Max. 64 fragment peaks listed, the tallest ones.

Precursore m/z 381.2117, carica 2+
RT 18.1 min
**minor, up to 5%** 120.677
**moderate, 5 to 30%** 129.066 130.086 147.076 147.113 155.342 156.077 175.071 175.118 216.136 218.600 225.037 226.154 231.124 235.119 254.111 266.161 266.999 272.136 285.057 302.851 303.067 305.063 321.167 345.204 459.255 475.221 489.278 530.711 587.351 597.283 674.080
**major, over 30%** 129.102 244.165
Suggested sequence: SKTNSPK - 0.60
Measured neutral mass: 760.409 Da
Ion assignments:
mz,ion
129.102,y1-H2O+
130.086,y1-NH3+
147.113,y1+
216.136,b2+
226.154,y2-H2O+
244.165,y2+

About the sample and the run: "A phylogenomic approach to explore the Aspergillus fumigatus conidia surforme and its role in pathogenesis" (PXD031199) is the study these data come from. The digesting enzyme was trypsin. The data come from Q Exactive HF.